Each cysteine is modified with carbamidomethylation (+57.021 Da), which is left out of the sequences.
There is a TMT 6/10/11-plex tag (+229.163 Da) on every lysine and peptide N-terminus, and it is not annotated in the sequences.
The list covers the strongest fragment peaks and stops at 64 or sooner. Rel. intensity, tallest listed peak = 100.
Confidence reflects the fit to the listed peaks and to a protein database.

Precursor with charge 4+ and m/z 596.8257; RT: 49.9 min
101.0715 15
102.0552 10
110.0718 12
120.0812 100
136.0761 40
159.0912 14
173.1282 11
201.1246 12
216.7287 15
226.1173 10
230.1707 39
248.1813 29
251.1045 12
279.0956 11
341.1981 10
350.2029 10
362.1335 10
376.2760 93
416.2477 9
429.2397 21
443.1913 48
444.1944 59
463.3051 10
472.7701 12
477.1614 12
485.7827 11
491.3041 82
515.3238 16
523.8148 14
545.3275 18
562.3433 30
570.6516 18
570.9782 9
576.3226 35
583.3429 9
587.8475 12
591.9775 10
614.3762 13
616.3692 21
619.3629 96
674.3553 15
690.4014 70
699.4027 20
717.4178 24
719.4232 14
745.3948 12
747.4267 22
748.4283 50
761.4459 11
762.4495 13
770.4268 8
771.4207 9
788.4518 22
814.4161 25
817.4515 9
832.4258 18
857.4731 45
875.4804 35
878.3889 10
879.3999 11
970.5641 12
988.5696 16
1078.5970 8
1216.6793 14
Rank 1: WVTTASLLDYDTVAGADK, probability 99%
Modified residues: only the fixed ones
Chemical formula: C102[13C]8H172N22[15N]2O34
Monoisotopic mass: 2383.2677 Da
Matched intensity: 48%
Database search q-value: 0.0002
Order not shown by the fragments: L8-D9, Y10-V13
Peaks accounted for:
136.08	imm(Y)
159.09	imm(W)
173.13	int. VT-CO
201.12	int. VT
230.17	whole tag
376.28	y1
416.25	b1
491.30	y2
515.32	b2
562.34	y3
616.37	b3
619.36	y4
690.40	y5
699.40	b4-H2O
717.42	b4
788.45	b5
857.47	b6-H2O
875.48	b6
970.56	b7-H2O
988.57	b7
1216.68	b9

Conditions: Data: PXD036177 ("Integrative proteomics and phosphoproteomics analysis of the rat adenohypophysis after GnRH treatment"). The sample derives from Rattus norvegicus. Conditions of this sample: material: adenohypophysis; multiplexed conditions: negative control and GnRH (gonadorelin) treated. The peptides come from proteins digested with trypsin. How were the spectra acquired? On Q Exactive HF, using HCD.